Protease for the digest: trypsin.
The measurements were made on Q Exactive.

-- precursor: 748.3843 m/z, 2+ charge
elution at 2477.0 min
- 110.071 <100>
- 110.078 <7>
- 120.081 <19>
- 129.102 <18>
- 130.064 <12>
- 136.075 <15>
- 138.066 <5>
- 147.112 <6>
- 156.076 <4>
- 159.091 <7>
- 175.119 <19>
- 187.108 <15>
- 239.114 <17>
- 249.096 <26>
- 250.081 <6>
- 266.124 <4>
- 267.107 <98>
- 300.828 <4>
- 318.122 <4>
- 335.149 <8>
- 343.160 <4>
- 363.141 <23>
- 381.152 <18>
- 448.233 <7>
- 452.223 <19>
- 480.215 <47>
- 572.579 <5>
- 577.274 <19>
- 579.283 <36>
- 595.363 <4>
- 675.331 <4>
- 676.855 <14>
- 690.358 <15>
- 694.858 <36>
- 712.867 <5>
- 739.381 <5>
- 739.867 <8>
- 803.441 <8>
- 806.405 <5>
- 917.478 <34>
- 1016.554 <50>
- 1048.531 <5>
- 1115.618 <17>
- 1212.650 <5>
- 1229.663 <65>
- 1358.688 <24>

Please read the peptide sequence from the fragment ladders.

The 2+ precursor at m/z 748.3843 corresponds to a neutral mass of 1494.754 Da.

From a start of water plus a proton (19.018), the y ions read from the C-terminal end:
y1 175.119: +156.101 = R
y2 335.149: +160.030 = C(+57.02)
y3 448.233: +113.084 = L/I
y4 577.274: +129.041 = E
y5 690.358: +113.084 = L/I
y6 803.441: +113.083 = L/I
y7 917.478: +114.037 = N
y8 1016.554: +99.076 = V
y9 1115.618: +99.064 = V
y10 1229.663: +114.045 = N
y11 1358.688: +129.025 = E
The gap from the last y ion to the whole peptide (MH+) is 137.07, which corresponds to H

Beginning at a proton (1.007), read the b ions from the N-terminus:
b2 267.107: +266.100 = a gap consistent with E + H
b3 381.152: +114.045 = N
b4 480.215: +99.063 = V
b5 579.283: +99.068 = V
b7 806.405: +227.122 = a gap consistent with A + R, or L/I + N, or Q + V
b9 1048.531: +242.126 = a gap consistent with E + L/I, or K + N
Subtracting water and the last b ion from MH+: 429.22 = an unread stretch

The peptide that matches is HENVVNLIEIC(+57.02)R, with a calculated mass of 1494.761 Da. Caveat: nothing in these steps tells L from I.

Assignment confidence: 0.99
Fragment assignments: 110.071 is Imm-H | 175.119 is y1+ | 239.114 is a2+ | 249.096 is b2-H2O+ | 267.107 is b2+ | 318.122 is y2-NH3+ | 335.149 is y2+ | 343.160 is int ENV | 363.141 is b3-H2O+ | 381.152 is b3+ | 448.233 is y3+ | 452.223 is a4+ | 480.215 is b4+ | 577.274 is y4+ | 579.283 is b5+ | 690.358 is y5+ | 739.381 is prec-H2O++ | 739.867 is prec-NH3++ | 803.441 is y6+ | 806.405 is b7+ | 917.478 is y7+ | 1016.554 is y8+ | 1048.531 is b9+ | 1115.618 is y9+ | 1212.650 is y10-NH3+ | 1229.663 is y10+ | 1358.688 is y11+